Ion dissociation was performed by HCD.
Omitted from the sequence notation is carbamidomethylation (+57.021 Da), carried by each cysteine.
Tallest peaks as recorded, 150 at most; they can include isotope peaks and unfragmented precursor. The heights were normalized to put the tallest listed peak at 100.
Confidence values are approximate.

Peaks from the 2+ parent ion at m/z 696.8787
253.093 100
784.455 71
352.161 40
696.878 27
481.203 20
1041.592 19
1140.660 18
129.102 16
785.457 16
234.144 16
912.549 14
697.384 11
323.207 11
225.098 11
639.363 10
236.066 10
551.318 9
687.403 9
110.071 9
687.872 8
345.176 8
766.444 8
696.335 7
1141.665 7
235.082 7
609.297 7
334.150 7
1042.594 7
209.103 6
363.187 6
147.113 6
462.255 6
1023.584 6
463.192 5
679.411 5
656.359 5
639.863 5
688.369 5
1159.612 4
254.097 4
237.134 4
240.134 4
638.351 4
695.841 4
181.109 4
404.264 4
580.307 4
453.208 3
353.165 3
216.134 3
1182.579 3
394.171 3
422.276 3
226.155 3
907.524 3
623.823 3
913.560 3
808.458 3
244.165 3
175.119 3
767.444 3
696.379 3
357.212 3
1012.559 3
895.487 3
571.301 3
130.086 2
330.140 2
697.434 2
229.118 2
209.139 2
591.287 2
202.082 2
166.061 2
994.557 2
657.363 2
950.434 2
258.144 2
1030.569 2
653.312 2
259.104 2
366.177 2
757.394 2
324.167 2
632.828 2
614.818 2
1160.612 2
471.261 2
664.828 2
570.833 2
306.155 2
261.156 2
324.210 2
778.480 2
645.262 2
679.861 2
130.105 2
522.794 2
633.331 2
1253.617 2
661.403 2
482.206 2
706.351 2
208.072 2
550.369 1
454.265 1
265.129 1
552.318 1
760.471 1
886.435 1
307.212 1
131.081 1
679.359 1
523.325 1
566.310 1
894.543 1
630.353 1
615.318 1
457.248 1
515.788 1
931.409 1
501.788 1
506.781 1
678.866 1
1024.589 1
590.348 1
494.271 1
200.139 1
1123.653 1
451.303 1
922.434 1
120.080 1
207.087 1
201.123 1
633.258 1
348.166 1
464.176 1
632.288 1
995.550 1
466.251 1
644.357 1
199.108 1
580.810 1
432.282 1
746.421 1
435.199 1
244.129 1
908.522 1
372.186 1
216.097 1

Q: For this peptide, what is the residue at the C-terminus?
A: Residue: lysine (K).

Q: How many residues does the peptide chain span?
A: Length: 12 residues.

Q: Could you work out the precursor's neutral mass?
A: 1391.743 Da, calculated as (m/z − 1.00728) × 2.

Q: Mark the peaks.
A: 147.113: y1 | 234.144: y2 | 363.187: y3 | 462.255: y4 | 590.348: y5 | 687.403: y6 | 784.455: y7 | 912.549: y8 | 1041.592: y9 | 1140.660: y10 | 570.833: y10++ | 639.363: y11++ | 253.093: b2 | 352.161: b3 | 481.203: b4 | 609.297: b5 | 706.351: b6 | 466.251: b8++ | 1030.569: b9 | 515.788: b9++ | 1159.612: b10 | 580.307: b10++ | 623.823: b11++ | 129.102: y1-H2O | 130.086: y1-NH3 | 216.134: y2-H2O | 345.176: y3-H2O | 766.444: y7-H2O | 894.543: y8-H2O | 1023.584: y9-H2O | 630.353: y11-H2O++ | 235.082: b2-H2O | 236.066: b2-NH3 | 334.150: b3-H2O | 463.192: b4-H2O | 464.176: b4-NH3 | 591.287: b5-H2O | 457.248: b8-H2O++ | 1012.559: b9-H2O | 506.781: b9-H2O++ | 571.301: b10-H2O++ | 614.818: b11-H2O++ | 225.098: a2 | 324.167: a3 | 453.208: a4 | 687.872: precursor-H2O++ | 696.878: precursor++ | 201.123: int VE-CO | 209.139: int HV-CO | 226.155: int KP | 229.118: int VE | 237.134: int HV | 240.134: int EK-H2O | 258.144: int EK | 323.207: int KPP | 348.166: int HVE-H2O | 357.212: int VEK | 366.177: int HVE | 422.276: int PPKV | 451.303: int KPPK | 454.265: int VEKP | 494.271: int HVEK | 551.318: int PPKVE | 638.351: int PPKVES | 110.071: imm. H | 130.105: y1-H2O M+1 | 254.097: b2 M+1 | 324.210: int KPP M+1 | 353.165: b3 M+1 | 482.206: b4 M+1 | 552.318: int PPKVE M+1 | 580.810: b10++ M+1 | 615.318: b11-H2O++ M+1 | 639.863: y11++ M+1 | 688.369: precursor-H2O++ M+1 | 697.384: precursor++ M+1 | 767.444: y7-H2O M+1 | 785.457: y7 M+1 | 913.560: y8 M+1 | 1024.589: y9-H2O M+1 | 1042.594: y9 M+1 | 1141.665: y10 M+1 | 1160.612: b10 M+1

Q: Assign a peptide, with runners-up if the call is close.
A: N[Deamidated]HVEKPPKVESK, firm, 99%

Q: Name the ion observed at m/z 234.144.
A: m/z: 234.144 | Ion: y2 | Description: the last 2 residues (SK), charge 1+